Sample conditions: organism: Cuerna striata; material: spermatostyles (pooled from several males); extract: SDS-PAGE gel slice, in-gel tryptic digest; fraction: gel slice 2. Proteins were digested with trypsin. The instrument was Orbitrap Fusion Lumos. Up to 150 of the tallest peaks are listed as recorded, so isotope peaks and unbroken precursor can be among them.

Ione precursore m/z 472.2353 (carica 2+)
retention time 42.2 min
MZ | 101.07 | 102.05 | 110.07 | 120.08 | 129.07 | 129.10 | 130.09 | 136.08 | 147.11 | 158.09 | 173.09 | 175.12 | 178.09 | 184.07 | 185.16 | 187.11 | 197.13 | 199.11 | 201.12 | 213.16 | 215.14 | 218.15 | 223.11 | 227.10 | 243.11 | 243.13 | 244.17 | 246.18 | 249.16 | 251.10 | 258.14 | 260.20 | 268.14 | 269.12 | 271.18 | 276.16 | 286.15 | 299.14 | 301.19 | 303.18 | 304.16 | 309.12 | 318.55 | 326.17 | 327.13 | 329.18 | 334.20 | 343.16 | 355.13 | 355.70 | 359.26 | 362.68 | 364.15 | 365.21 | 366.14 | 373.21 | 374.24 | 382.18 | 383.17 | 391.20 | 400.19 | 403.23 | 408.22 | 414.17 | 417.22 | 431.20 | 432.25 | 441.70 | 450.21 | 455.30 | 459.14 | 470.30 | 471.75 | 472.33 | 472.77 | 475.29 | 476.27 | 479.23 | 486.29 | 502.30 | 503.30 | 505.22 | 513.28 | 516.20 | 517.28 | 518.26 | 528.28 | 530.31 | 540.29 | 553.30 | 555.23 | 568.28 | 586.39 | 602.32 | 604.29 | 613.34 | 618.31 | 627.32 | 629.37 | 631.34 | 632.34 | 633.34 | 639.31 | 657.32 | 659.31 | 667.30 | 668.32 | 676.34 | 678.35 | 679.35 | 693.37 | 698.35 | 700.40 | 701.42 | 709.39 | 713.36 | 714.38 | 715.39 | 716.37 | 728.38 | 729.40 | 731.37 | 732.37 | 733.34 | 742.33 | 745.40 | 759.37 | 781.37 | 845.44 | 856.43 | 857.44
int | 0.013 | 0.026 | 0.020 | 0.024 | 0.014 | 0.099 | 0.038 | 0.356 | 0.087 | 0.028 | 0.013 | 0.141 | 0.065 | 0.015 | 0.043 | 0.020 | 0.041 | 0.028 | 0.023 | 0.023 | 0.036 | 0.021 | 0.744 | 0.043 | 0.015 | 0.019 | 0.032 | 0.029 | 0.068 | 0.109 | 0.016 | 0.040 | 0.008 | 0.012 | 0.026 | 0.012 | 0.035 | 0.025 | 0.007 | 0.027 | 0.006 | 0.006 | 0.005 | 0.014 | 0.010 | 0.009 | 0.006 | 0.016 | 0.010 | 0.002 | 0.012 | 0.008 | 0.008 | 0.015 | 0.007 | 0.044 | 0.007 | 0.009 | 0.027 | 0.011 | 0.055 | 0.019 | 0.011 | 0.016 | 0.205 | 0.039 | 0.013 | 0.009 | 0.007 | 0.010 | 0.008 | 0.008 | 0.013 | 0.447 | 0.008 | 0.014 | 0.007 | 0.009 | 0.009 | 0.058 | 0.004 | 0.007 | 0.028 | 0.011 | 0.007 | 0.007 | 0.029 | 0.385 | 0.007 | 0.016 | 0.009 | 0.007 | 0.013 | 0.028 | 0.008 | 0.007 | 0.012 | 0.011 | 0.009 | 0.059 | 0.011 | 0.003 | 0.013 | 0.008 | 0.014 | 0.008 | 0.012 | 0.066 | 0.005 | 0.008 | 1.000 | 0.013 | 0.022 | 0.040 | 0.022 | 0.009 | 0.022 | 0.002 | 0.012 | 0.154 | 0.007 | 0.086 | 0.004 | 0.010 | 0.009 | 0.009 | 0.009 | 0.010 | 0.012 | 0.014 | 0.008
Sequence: SYYLNQR - 99%
Formula: C42H62N12O13
Theoretical neutral mass: 942.4559 Da
Precursor mass error: +0.1 ppm
Matched intensity: 55%
Bond coverage: 6 of 6
Measured neutral mass: 942.456 Da
Peak annotations: 693.37 (y5), 223.11 (a2), 530.31 (y4), 136.08 (immonium Y), 417.22 (y3), 175.12 (y1), 251.10 (b2), 676.34 (y5-NH3), 400.19 (y3-NH3), 286.15 (y2-NH3), 513.28 (y4-NH3), 158.09 (y1-NH3), 303.18 (y2), 299.14 (internal YY-CO), 414.17 (b3), 243.11 (internal NQ), 856.43 (y6), 101.07 (immonium Q), 391.20 (internal YLN), 327.13 (internal YY)